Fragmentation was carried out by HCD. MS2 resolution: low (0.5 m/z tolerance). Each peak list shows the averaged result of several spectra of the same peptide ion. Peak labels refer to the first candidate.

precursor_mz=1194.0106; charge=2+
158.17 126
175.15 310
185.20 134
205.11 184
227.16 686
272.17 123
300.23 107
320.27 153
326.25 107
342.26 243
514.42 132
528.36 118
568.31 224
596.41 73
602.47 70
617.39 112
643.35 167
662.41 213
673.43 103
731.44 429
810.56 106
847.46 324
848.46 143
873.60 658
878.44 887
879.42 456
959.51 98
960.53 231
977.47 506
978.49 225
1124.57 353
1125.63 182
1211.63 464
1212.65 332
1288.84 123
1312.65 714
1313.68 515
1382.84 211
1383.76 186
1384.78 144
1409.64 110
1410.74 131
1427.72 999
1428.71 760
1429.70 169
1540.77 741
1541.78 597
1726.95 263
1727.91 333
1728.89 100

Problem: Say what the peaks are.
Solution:
175.15 y1 +R
568.31 y4 +DDY
731.44 y5 +Y
878.44 y6 +F
977.47 y7 +V
1124.57 y8 +F
1211.63 y9 +S
1312.65 y10 +T
1427.72 y11 +D
1540.77 y12 +L
1726.95 y13 +W
205.11 b2 +GF
847.46 b7
960.53 b8 +L
1410.74 b12
158.17 y1-NH3
959.51 y7-H2O
1409.64 y11-H2O
643.35 b6-H2O
320.27 b3 or y2-H2O
848.46 b7 M+1
879.42 y6 M+1
978.49 y7 M+1
1125.63 y8 M+1
1212.65 y9 M+1
1313.68 y10 M+1
1428.71 y11 M+1
1541.78 y12 M+1
1727.91 y13 M+1

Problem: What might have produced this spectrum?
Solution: GFDDPEWLDTSFVFYDDYR
Confidence: 0.99
Not ruled out: none found

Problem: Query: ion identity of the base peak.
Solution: You are looking at y11 at m/z 1427.72, which corresponds to the last 11 residues (DTSFVFYDDYR), charge 1+.